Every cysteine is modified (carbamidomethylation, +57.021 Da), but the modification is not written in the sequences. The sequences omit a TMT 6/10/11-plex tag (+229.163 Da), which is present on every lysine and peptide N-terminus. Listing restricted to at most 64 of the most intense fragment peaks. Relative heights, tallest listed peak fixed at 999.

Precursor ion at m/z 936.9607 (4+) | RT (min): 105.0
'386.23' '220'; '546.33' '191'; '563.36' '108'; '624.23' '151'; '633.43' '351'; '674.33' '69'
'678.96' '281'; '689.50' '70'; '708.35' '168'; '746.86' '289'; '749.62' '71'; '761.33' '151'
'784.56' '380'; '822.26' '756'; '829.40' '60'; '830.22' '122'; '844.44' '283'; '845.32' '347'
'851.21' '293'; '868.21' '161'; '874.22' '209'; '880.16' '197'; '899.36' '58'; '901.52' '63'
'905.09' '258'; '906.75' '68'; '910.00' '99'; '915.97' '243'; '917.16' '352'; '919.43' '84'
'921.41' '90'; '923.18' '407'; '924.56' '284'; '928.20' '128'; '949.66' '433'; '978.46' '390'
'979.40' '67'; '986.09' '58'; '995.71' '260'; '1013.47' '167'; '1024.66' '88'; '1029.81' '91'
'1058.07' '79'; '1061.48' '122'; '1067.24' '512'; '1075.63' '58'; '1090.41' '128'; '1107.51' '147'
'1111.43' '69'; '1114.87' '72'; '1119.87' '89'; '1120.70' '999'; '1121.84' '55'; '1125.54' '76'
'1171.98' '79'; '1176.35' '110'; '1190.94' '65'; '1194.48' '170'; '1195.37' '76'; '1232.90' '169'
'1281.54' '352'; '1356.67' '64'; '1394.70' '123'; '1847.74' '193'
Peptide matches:
#1 EYADSFGKPPHPIPAGDILSSEGCSQCPGGR - very high, 99%
Mods: only the fixed ones
Chemical formula: C156[13C]8H252N42[15N]2O52S2
Precursor error: +1.6 ppm
Explained intensity: 71%
Measured neutral mass: 3743.814 Da
Residues the ladder does not order: E1-D4, S5-K8, P9-H11, P12-I13, P14-D17, P28-G29
Assignments: 386.23 (y4); 546.33 (y5); 674.33 (y6); 761.33 (y7); 921.41 (y8); 978.46 (y9); 1107.51 (y10); 1194.48 (y11); 1281.54 (y12); 1394.70 (y13); 1847.74 (y18); 924.56 (y18++); 1029.81 (y20++); 1013.47 (y27+++); 708.35 (b4); 1356.67 (b8); 678.96 (b8++); 844.44 (b11++); 949.66 (b13++); 1119.87 (b17++); 746.86 (b17+++); 1176.35 (b18++); 784.56 (b18+++); 1232.90 (b19++); 822.26 (b19+++); 851.21 (b20+++); 880.16 (b21+++); 923.18 (b22+++); 995.71 (b24+++); 1067.24 (b26+++); 1120.70 (b27+++); 1171.98 (b29+++); 1190.94 (b30+++); 1090.41 (y10-NH3); 1024.66 (b15-H2O++ or b25+++); 979.40 (y9 M+1); 1195.37 (y11 M+1)

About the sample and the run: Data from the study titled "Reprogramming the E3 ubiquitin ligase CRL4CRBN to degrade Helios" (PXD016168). Derived from Homo sapiens. Conditions of this sample: run type: fraction series; strain: Jurkat; material: cells; health: T-cell acute lymphoblastic leukemia cell line; time: 4 hours; tmt channels: vehicle (DMSO) x3, ALV1 1 µM, ALV2 1 µM; fraction: 8. Proteins were subjected to digestion with trypsin. Measured on Orbitrap Fusion Lumos (CID). Fragment masses are of low resolution, good to about 0.5 m/z.